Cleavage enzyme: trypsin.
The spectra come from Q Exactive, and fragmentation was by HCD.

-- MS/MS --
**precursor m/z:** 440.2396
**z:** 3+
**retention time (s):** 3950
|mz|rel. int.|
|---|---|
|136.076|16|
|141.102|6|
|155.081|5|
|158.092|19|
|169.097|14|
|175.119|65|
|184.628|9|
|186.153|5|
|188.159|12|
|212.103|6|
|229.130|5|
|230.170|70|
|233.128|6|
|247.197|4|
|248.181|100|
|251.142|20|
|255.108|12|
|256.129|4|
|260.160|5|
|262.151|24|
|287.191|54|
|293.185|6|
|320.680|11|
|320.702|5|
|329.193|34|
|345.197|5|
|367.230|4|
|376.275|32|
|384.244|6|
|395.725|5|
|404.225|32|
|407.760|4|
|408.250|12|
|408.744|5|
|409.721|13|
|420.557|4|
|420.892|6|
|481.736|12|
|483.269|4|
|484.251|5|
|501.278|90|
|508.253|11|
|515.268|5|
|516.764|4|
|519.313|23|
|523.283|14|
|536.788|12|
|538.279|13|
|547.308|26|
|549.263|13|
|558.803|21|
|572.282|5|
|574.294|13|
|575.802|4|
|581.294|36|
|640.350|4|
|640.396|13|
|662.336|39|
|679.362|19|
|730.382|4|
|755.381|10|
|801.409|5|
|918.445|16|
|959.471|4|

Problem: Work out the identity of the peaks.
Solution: y1 +R at 175.12; y4 +GTA at 404.23; y5 +P at 501.28; y5(2+) at 251.14; y6(2+) +R at 329.19; y9(2+) +PYD at 516.76; b1 +(+229.16)-G at 287.19; b2 +P at 384.24; b3 +Y at 547.31; b4 +D at 662.34; b5(2+) +R at 409.72; y1-NH3 at 158.09; y2-NH3 at 229.13; y5-H2O at 483.27; y5-NH3 at 484.25; y6-NH3 at 640.35; y6-NH3(2+) at 320.68; y7-NH3 at 755.38; y8-NH3 at 918.45; y9-NH3(2+) at 508.25; b5-NH3 at 801.41; a3 at 519.31; internal PG at 155.08; internal PGT at 256.13; Y immonium at 136.08; cleaved tag at 230.17

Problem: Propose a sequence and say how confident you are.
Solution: (+229.16)-GPYDRPGTAR
Reliability: confident